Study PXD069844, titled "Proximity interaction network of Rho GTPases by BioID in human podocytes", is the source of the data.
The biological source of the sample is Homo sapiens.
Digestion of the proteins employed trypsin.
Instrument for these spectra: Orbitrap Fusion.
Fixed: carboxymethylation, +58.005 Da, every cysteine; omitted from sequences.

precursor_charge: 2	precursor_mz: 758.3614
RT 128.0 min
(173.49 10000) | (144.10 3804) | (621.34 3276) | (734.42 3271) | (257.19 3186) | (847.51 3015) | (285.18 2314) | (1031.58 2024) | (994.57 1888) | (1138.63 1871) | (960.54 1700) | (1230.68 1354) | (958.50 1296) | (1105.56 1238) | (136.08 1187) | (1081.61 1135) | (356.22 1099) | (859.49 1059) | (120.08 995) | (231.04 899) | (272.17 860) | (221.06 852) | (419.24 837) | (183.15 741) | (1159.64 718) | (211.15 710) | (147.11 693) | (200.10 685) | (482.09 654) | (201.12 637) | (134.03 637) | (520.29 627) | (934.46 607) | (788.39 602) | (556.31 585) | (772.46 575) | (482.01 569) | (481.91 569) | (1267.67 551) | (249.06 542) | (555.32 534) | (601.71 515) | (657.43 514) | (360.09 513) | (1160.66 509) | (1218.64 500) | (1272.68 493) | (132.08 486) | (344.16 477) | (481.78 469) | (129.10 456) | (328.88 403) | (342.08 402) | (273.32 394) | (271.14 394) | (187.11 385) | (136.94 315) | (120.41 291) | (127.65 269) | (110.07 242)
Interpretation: CSEGSFLLTTFPR
Estimated confidence: very high, 99%
Lower-ranked matches: none close
Modifications: only the fixed ones | Elemental formula: C67H102N16O22S | Calculated monoisotopic mass: 1514.7075 Da | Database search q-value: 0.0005 | Protein: Non-POU domain-containing octamer-binding protein (NONO, Q15233) | Protein positions: 208-220 | Organism: Homo sapiens | Order not shown by the fragments: C1-S2, P12-R13
Annotated peaks: 272.17 is y2 +PR, 419.24 is y3 +F, 520.29 is y4 +T, 621.34 is y5 +T, 734.42 is y6 +L, 847.51 is y7 +L, 994.57 is y8 +F, 1081.61 is y9 +S, 1138.63 is y10 +G, 1267.67 is y11 +E, 249.06 is b2 +CS, 231.04 is b2-H2O, 360.09 is b3-H2O, 134.03 is a1, 221.06 is a2, 120.08 is imm. F